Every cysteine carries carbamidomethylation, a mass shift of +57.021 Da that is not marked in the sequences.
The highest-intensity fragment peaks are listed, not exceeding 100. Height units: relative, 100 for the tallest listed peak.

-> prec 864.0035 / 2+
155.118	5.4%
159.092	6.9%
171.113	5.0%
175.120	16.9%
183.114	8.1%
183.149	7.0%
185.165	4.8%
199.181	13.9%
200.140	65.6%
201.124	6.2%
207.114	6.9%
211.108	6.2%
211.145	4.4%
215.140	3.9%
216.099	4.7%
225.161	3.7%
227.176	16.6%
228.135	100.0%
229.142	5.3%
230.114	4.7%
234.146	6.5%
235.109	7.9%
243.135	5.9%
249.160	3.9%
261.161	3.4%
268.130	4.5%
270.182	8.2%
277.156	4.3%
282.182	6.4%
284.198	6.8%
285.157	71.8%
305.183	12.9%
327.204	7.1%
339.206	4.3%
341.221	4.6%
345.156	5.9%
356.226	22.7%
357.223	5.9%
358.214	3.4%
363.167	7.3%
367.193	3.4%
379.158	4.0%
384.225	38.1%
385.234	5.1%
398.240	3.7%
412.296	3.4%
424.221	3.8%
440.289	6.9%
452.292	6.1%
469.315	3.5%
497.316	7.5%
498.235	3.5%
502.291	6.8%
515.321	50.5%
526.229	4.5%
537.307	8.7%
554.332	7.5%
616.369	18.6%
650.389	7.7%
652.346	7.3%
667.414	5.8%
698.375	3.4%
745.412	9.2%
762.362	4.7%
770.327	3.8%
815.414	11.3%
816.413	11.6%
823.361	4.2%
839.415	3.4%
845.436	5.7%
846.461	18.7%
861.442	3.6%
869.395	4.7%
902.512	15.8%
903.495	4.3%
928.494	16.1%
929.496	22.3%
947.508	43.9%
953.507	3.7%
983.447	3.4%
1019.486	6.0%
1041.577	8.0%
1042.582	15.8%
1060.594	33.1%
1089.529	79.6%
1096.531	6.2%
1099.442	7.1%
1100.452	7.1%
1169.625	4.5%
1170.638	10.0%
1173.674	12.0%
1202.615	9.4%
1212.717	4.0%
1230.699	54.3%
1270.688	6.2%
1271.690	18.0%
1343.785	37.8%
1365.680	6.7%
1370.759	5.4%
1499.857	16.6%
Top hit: NIGVIGLITTETPIASK (prob. 0.99)
Modifications: none
Precursor error: +2.8 ppm
Share of listed intensity explained: 59%
Organism: Bombyx mori
Neutral mass: 1725.992 Da
Order taken from the database: N1-I2, P13-I14, S16-K17
Identified fragments: 171.113 int. IG; 183.149 int. PI-CO; 199.181 int. LI-CO; 200.140 a2; 211.108 b2-NH3; 211.145 int. PI; 215.140 int. IT; 227.176 int. LI; 228.135 b2; 234.146 y2; 268.130 b3-NH3; 270.182 int. IGV; 282.182 int. PIA; 284.198 int. IGL; 285.157 b3; 305.183 y3; 327.204 int. GVIG; 384.225 b4; 469.315 a5; 497.316 b5; 515.321 y5; 537.307 b6-NH3; 554.332 b6; 616.369 y6; 650.389 b7-NH3; 667.414 b7; 745.412 y7; 846.461 y8; 929.496 y9-H2O; 947.508 y9; 1042.582 y10-H2O; 1060.594 y10; 1173.674 y11; 1230.699 y12; 1343.785 y13
Probably co-isolated: FSQYLPMVMEPVMR, 2+, precursor 864.42. Ions: 175.120 y1; 235.109 b2; 363.167 b3; 526.229 b4; 762.362 y6; 1089.529 y9; 1202.615 y10; 1365.680 y11

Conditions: The sample analysed here came from Bombyx mori. Recorded for this sample: material: whole animal; time: pupa, day 3 post-pupation; stage: pupa. The proteins had been digested by trypsin. Peptides were fragmented with HCD and the spectra were recorded on Orbitrap Exploris 480.